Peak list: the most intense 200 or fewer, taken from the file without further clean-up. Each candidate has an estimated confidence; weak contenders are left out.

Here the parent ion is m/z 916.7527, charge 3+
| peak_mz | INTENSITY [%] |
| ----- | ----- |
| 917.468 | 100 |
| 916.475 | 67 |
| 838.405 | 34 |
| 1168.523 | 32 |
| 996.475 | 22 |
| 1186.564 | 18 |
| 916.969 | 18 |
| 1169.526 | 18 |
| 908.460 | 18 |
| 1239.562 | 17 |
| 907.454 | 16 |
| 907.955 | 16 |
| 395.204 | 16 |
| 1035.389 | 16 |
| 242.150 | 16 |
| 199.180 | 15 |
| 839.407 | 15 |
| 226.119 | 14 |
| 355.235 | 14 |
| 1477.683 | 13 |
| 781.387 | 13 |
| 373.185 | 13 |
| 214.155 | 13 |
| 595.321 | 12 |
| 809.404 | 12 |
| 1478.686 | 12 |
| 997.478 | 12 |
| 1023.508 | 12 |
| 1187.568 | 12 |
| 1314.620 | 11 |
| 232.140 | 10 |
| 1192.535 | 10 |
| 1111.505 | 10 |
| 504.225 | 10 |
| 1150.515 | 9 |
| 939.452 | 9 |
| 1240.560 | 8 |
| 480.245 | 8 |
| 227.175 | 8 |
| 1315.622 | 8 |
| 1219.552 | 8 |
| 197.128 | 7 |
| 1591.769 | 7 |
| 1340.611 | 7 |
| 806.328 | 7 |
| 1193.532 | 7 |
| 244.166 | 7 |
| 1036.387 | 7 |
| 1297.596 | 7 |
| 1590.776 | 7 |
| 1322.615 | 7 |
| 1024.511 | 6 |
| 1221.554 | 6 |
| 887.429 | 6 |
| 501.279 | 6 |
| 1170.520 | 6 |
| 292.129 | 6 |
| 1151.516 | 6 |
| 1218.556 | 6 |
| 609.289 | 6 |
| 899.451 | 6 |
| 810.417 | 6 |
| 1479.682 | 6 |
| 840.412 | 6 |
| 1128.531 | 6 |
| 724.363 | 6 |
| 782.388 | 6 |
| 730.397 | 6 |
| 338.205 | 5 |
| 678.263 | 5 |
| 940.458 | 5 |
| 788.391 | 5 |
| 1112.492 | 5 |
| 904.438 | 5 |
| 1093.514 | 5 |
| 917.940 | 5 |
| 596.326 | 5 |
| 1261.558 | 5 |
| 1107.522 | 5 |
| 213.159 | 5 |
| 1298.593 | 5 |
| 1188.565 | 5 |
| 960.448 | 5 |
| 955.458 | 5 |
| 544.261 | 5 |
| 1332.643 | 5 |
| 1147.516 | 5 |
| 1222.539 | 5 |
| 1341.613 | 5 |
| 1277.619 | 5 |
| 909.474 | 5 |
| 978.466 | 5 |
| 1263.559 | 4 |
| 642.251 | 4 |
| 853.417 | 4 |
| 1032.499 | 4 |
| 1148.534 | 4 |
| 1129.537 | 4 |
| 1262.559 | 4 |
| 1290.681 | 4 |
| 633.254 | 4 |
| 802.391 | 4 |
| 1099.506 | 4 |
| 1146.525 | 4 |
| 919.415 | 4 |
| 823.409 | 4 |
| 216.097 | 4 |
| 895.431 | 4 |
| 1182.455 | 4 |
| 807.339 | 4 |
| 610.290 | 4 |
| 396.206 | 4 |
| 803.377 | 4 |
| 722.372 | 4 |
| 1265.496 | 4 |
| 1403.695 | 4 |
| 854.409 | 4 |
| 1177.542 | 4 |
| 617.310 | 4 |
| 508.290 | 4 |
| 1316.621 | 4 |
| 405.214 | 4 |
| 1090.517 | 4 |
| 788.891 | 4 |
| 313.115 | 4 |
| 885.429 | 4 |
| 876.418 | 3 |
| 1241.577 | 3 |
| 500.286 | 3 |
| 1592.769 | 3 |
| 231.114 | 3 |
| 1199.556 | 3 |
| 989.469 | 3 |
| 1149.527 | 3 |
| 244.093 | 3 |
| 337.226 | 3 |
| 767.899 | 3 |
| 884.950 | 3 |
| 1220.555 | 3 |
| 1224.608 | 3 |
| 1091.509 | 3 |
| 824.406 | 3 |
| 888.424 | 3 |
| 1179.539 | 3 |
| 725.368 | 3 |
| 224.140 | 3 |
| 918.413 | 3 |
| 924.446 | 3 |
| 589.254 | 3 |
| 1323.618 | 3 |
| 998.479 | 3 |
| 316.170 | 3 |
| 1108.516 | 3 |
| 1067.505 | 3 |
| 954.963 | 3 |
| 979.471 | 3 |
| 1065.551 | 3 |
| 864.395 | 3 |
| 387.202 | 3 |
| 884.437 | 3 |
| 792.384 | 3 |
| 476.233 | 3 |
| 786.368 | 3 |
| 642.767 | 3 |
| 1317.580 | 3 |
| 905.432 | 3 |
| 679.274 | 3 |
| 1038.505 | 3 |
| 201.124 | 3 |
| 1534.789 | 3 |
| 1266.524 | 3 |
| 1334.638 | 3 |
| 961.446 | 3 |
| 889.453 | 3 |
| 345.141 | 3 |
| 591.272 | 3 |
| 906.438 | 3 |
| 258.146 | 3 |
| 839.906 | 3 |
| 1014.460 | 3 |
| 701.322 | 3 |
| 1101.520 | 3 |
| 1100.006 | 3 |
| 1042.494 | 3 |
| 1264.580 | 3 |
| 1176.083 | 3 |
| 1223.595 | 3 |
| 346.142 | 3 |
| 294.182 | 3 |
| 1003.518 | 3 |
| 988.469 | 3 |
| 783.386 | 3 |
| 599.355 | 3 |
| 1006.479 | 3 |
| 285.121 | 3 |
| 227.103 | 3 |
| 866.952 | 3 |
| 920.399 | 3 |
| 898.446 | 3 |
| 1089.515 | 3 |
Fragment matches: 232.14 [y(2) +GR] | 395.20 [y(3) +Y] | 508.29 [y(4) +I] | 595.32 [y(5) +S] | 724.36 [y(6) +E] | 781.39 [y(7) +G] | 838.41 [y(8) +G] | 939.45 [y(9) +T] | 996.48 [y(10) +G] | 1111.51 [y(11) +D] | 1168.52 [y(12) +G] | 1239.56 [y(13) +A] | 1340.61 [y(14) +T] | 227.18 [b(2) +II] | 599.36 [b(5) +PQF] | 730.40 [b(6) +M] | 904.44 [b(7) +C(+71.04)] | 1032.50 [b(8) +Q] | 1089.52 [b(9) +G] | 1261.56 [b(11) +GD] | 978.47 [y(10)-H2O] | 1150.52 [y(12)-H2O] | 1221.55 [y(13)-H2O] | 1222.54 [y(13)-NH3] | 1128.53 [b(10)-H2O] | 199.18 [a(2)] | 216.10 [internal GTG] | 244.09 [internal AGD] | 345.14 [internal TAGD] | 373.19 [internal PQF] | 504.23 [internal PQFM] | 806.33 [internal PQFMC(+71.04)Q] | 396.21 [y(3) 13C] | 596.33 [y(5) 13C] | 725.37 [y(6) 13C] | 782.39 [y(7) 13C] | 783.39 [y(7) 13C2] | 839.41 [y(8) 13C] | 840.41 [y(8) 13C2] | 940.46 [y(9) 13C] | 979.47 [y(10)-H2O 13C] | 997.48 [y(10) 13C] | 998.48 [y(10) 13C2] | 1129.54 [b(10)-H2O 13C] | 1151.52 [y(12)-H2O 13C] | 1169.53 [y(12) 13C] | 1170.52 [y(12) 13C2] | 1240.56 [y(13) 13C] | 1262.56 [b(11) 13C] | 1263.56 [b(11) 13C2] | 1341.61 [y(14) 13C]
Best hit: IIPQFMC(+71.04)QGGDFTAGDGTGGESIYGR, likely; alternatively IIQPFMC(+71.04)QGGDFTAGDGTGGESIYGR, unlikely
These differ by one swap of neighbours.

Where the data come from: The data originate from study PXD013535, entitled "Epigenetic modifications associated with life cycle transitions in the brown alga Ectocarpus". The sample material stems from Ectocarpus siliculosus. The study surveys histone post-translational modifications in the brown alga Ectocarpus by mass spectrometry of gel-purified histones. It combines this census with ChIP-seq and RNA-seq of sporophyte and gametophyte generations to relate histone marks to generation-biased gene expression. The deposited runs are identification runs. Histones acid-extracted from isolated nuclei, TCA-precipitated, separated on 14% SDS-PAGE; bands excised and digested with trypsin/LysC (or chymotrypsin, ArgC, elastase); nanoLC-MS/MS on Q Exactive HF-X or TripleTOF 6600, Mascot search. Conditions of this sample: strain: Ec32; material: histones from isolated nuclei; extract: acid-extracted histones, SDS-PAGE gel band, protease digest. Protease: trypsin. Measured on Q Exactive HF-X (HCD).